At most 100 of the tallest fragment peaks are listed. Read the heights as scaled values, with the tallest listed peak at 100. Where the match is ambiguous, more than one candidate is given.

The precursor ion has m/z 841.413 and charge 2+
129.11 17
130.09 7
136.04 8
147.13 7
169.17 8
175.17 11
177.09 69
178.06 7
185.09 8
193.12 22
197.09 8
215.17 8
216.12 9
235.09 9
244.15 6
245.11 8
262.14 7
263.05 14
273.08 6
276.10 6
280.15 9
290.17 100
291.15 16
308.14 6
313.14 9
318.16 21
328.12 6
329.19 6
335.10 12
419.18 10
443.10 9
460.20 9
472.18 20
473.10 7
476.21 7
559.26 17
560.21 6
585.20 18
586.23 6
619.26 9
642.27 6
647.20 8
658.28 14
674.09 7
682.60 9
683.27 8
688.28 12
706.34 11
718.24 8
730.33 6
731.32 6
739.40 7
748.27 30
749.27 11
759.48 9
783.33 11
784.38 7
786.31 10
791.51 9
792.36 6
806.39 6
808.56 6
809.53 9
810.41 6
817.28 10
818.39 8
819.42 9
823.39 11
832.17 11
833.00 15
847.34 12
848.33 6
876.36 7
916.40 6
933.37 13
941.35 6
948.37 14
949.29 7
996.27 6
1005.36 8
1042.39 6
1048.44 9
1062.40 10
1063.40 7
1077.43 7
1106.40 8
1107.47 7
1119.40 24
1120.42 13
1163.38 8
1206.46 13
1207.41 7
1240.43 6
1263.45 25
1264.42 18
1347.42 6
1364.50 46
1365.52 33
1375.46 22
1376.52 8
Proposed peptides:
  (+57.02)-FLTGSGNTVYLHC(+57.02)R	0.80
  other	0.20
Peak identities: 175.17 is y1, 335.10 is y2, 472.18 is y3, 585.20 is y4, 748.27 is y5, 847.34 is y6, 948.37 is y7, 1062.40 is y8, 1119.40 is y9, 1206.46 is y10, 1263.45 is y11, 1364.50 is y12, 739.40 is y13(2+), 318.16 is b2, 419.18 is b3, 476.21 is b4, 731.32 is y5-17, 817.28 is b8-18, 916.40 is b9-18, 177.09 is a1, 290.17 is a2, 832.17 is prec-18(2+), 136.04 is imm. Y, 473.10 is y3 iso1, 586.23 is y4 iso1, 749.27 is y5 iso1, 848.33 is y6 iso1, 949.29 is y7 iso1, 1063.40 is y8 iso1, 1120.42 is y9 iso1, 1207.41 is y10 iso1, 1264.42 is y11 iso1, 1365.52 is y12 iso1

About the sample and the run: Organism(s): Exaiptasia diaphana. Host fraction separated from symbionts by centrifugation, freeze-dried; proteins from metabolite-extraction pellet by filter-aided prep (SDC, reduction, alkylation, trypsin), C18 desalting; nanoLC C18 gradient, Orbitrap Fusion Lumos DDA top-20 HCD, ion-trap MS2. The sample: material: host tissue fraction (symbionts removed). The protein sample was treated with trypsin for digestion. The measurements used Orbitrap Fusion Lumos as the mass spectrometer and HCD for fragmentation. Expect fragment mass errors of up to 0.5 m/z.